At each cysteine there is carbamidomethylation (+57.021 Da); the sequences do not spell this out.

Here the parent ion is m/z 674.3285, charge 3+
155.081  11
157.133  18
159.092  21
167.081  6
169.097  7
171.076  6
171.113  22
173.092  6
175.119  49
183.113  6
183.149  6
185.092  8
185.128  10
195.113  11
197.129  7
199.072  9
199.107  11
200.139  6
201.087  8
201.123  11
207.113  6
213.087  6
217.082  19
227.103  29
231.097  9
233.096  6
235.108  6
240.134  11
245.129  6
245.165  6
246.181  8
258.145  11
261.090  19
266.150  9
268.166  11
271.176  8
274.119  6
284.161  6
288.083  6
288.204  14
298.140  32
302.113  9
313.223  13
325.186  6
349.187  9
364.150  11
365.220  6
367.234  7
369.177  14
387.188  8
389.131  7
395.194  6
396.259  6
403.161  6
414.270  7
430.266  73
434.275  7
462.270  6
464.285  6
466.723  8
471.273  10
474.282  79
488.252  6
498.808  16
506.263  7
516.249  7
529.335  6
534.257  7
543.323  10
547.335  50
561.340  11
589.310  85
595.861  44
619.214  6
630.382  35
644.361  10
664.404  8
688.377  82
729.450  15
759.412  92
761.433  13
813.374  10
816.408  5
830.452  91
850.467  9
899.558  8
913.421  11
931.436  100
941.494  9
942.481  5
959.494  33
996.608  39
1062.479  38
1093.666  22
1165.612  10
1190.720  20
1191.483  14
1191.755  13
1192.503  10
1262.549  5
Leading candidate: KALTETDGDMEAAVDWLR 99%
Modifications: none
Monoisotopic mass: 2019.9572 Da
Error: +3.2 ppm
Backbone bonds with an ion: 14 of 17
From protein: Elongation factor Ts (tsf, Q5LRZ5)
Residues: 24-41
Observed mass: 2019.964 Da
Order taken from the database: K1-A2, E5-T6, D7-G8
Fragment annotation:
b9+ 931.436
y6+ 759.412
y7+ 830.452
y4+ 589.310
y5+ 688.377
y3+ 474.282
y1+ 175.119
b10+ 1062.479
y8+ 959.494
immonium W 159.092
internal-TD 217.082
internal-ME 261.090
internal-AL-CO 157.133
y2+ 288.204
b3+ 313.223
b9-H2O+ 913.421
internal-AL 185.128
b6+ 644.361
internal-DW 302.113
internal-TD-H2O 199.072
internal-TE 231.097
y2-NH3+ 271.176
internal-EA 201.087
internal-TDGD 389.131
b4+ 414.270
internal-DW-CO 274.119
b2-NH3+ 183.113
internal-MEAA 403.161
internal-ME-CO 233.096
b2+ 200.139
internal-DGD 288.083
internal-TE-H2O 213.087
internal-EA-CO 173.092
b4-H2O+ 396.259
b8+ 816.408
b12+ 1262.549
Further peaks fit a co-eluting peptide: GLSEFPEAPPPGLVTVPSVK (3+, m/z 674.37): b2+ 171.113, y2+ 246.181, b3+ 258.145, b4+ 387.188, y4+ 430.266, y5+ 529.335, b5+ 534.257, y6+ 630.382, y7+ 729.450, y9+ 899.558, y10+ 996.608, y11+ 1093.666, y12+ 1190.720

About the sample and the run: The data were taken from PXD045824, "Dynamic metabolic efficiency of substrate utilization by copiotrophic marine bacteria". Species in the dataset: Alteromonas macleodii and Ruegeria pomeroyi DSS-3. Sample conditions: strain: DSS-3; material: cells; medium: acetate. The proteins were cleaved with trypsin. Instrument: Orbitrap Fusion.